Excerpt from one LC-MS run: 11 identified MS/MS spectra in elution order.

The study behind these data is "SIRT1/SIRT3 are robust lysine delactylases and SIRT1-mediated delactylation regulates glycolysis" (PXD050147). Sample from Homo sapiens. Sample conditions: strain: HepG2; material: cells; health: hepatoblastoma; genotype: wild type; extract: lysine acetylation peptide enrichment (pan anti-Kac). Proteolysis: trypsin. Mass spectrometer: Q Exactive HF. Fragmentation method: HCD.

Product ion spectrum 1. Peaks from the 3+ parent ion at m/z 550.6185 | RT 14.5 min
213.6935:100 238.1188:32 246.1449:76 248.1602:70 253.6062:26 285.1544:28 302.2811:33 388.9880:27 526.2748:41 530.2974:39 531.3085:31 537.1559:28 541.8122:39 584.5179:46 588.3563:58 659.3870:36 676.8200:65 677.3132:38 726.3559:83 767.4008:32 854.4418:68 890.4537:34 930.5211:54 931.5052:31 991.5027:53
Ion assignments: 526.2748 y5; 767.4008 y7; 854.4418 y8; 991.5027 y9; 676.8200 y12(2+); 726.3559 y13(2+); 530.2974 b5
Candidate: VVVTMEHSAK[Acetyl]GNAHK
Match probability: 99%
Formula: C70H116N22O22S | Precursor mass error: -1.1 ppm | Protein's organism: Homo sapiens | Residues whose order the peaks leave open: T4-M5, A9-K10, G11-K15

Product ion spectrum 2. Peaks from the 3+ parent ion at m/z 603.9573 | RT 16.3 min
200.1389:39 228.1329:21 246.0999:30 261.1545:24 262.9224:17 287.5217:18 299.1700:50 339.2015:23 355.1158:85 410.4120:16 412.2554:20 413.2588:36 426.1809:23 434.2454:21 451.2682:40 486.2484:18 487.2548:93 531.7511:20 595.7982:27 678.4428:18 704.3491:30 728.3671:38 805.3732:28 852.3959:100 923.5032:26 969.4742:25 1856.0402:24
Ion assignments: 261.1545 y2; 852.3959 y7; 595.7982 y10(2+); 728.3671 y13(2+); 355.1158 b3; 339.2015 int PAK[Acetyl]; 704.3491 int PAK[Acetyl]PMH
Candidate: GHC[Carbamidomethyl]PPAPAK[Acetyl]PMHPENK
Match probability: 90%
Formula: C78H120N24O22S2 | Precursor mass error: +2.8 ppm | Protein's organism: Homo sapiens | Residues whose order the peaks leave open: G1-C3, P4-A6, P7-K9, P10-E14, N15-K16

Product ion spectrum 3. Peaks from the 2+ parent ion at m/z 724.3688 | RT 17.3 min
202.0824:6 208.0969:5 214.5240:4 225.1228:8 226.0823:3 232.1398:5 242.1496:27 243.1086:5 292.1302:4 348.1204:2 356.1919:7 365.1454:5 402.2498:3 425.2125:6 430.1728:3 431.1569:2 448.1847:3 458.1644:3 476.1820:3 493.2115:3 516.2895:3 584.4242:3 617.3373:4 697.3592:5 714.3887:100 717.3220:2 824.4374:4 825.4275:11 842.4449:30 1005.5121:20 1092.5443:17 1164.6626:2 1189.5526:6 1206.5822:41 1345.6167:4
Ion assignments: 232.1398 y2; 402.2498 y3; 516.2895 y4; 617.3373 y5; 714.3887 y6; 842.4449 y7; 1005.5121 y8; 1092.5443 y9; 1206.5822 y10; 242.1496 b2; 356.1919 b3; 697.3592 y6-NH3; 824.4374 y7-H2O; 825.4275 y7-NH3; 1189.5526 y10-NH3; 225.1228 b2-NH3; 425.2125 b4-H2O; 717.3220 b6-NH3; 202.0824 int NS; 243.1086 int QN; 292.1302 int YQ; 365.1454 int NSY
Candidate: LQNSYQPTNK[Acetyl]GR
Match probability: 99%
Formula: C61H98N20O21 | Precursor mass error: +1.0 ppm | Protein's organism: Homo sapiens | Residues whose order the peaks leave open: L1-Q2, G11-R12

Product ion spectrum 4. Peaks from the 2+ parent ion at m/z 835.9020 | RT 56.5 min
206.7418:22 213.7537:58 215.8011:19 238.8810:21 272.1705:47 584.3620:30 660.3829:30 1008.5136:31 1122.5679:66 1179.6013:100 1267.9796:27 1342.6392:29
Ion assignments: 272.1705 y2; 660.3829 y5; 1008.5136 y8; 1122.5679 y10; 1179.6013 y11; 1342.6392 y12
Candidate: SSGPYGGGGQYFAK[Acetyl]PR
Match probability: 90%
Formula: C75H107N21O23 | Precursor mass error: +2.7 ppm | Protein's organism: Homo sapiens | Residues whose order the peaks leave open: S1-P4, G9-Y11, F12-K14, P15-R16

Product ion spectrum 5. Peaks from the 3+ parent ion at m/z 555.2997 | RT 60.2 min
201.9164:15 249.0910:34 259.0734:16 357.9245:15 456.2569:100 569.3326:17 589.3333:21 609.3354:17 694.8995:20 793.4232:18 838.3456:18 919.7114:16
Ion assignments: 456.2569 y4; 569.3326 y5; 793.4232 y7; 589.3333 y10(2+); 259.0734 b2-H2O; 249.0910 a2
Candidate: M[Oxidation]EPITK[Acetyl]ISHIPPSR
Match probability: 90%
Formula: C73H122N20O22S | Precursor mass error: +0.6 ppm | Protein's organism: Homo sapiens | Residues whose order the peaks leave open: M1-I4, T5-I7, S8-H9, P11-R14

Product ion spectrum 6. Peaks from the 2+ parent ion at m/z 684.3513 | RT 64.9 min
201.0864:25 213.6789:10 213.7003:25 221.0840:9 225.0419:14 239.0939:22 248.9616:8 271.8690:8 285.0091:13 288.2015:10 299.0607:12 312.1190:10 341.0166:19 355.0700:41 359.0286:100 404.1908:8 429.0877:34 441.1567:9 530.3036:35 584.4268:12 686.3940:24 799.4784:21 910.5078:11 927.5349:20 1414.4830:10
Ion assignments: 288.2015 y2; 530.3036 y4; 686.3940 y5; 799.4784 y6; 927.5349 y7; 312.1190 b3; 441.1567 b4; 910.5078 y7-NH3
Candidate: [Gln->pyro-Glu]-QEAEQLRNQIR
Match probability: 90%
Formula: C56H94N20O20 | Precursor mass error: -5.3 ppm | Protein's organism: Homo sapiens | Residues whose order the peaks leave open: Q1-A3, N8-Q9, I10-R11

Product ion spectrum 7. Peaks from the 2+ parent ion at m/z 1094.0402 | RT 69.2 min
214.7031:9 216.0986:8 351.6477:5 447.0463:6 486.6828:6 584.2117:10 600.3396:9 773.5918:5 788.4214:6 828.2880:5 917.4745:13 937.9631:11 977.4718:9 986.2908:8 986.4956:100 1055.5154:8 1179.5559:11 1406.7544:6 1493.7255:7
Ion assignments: 600.3396 y5; 788.4214 y7; 917.4745 y8; 1179.5559 y10; 1493.7255 y14; 937.9631 y18(2+); 986.4956 y19(2+); 216.0986 b2; 977.4718 y19-H2O(2+)
Candidate: TNPPGGK[Acetyl]GSGIFDESTPVQTR
Match probability: 90%
Formula: C93H147N27O34 | Precursor mass error: +2.5 ppm | Protein's organism: Homo sapiens | Residues whose order the peaks leave open: T1-N2, P4-K7, G8-I11, F12-D13, S15-T16, P17-R21

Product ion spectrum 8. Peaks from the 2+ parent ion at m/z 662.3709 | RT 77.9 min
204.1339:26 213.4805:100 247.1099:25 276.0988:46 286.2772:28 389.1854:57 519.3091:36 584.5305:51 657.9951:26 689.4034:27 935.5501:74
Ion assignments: 204.1339 y2; 519.3091 y5; 689.4034 y6; 935.5501 y8; 276.0988 b2; 389.1854 b3
Candidate: M[Oxidation]QIFVK[Acetyl]TLTGK
Match probability: 90%
Formula: C60H102N14O17S | Precursor mass error: +0.3 ppm | Residues whose order the peaks leave open: M1-Q2, F4-V5, T7-T9, G10-K11

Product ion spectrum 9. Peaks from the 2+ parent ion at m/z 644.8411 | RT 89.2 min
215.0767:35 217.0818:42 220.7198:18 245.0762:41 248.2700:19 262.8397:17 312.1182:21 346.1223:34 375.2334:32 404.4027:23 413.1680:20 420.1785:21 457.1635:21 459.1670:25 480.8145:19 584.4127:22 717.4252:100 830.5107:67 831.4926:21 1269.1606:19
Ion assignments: 375.2334 y3; 717.4252 y6; 830.5107 y7; 459.1670 b4; 312.1182 b3-H2O; 346.1223 int TDE
Candidate: [Acetyl]-ATDELATK[Acetyl]LSR
Match probability: 90%
Formula: C54H93N15O21 | Precursor mass error: +0.5 ppm | Protein's organism: Homo sapiens | Residues whose order the peaks leave open: A1-E4, A6-K8, L9-R11

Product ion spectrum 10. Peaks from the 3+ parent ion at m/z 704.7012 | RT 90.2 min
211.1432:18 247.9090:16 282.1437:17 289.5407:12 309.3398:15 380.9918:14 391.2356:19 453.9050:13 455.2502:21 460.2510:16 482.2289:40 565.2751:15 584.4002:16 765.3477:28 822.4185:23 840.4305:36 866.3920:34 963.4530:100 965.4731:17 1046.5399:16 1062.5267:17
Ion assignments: 565.2751 y4; 765.3477 y6; 866.3920 y7; 963.4530 y8; 482.2289 y8(2+); 1062.5267 y9; 840.4305 b8; 822.4185 b8-H2O; 460.2510 b9-H2O(2+); 211.1432 int IP
Candidate: FGK[Acetyl]HGGTIPIVPTAEFQDR
Match probability: 85%
Other candidates: [Acetyl]-FGKHGGTIPIVPTAEFQDR, 5%
The doubt is over which residue is modified.
Formula: C96H146N26O28 | Precursor mass error: +0.8 ppm | Protein's organism: Homo sapiens | Residues whose order the peaks leave open: F1-I8, P9-I10, A14-E15, F16-R19

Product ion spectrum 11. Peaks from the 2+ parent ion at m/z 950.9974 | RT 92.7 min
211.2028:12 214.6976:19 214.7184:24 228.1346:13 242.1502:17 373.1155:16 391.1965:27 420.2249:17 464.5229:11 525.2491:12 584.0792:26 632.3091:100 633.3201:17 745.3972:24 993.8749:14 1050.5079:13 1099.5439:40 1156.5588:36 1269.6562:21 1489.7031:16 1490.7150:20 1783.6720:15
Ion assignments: 420.2249 y3; 632.3091 y5; 745.3972 y6; 1099.5439 y9; 1156.5588 y10; 1269.6562 y11; 242.1502 b3; 228.1346 int K[Acetyl]G; 373.1155 int PDC[Carbamidomethyl]; 391.1965 int K[Acetyl]GY
Candidate: AAVK[Acetyl]GYLGPEQLPDC[Carbamidomethyl]LK
Match probability: 90%
Formula: C85H137N21O26S | Precursor mass error: +2.0 ppm | Protein's organism: Homo sapiens | Residues whose order the peaks leave open: A1-V3, K4-Y6, P9-Q11, P13-D14, C15-K17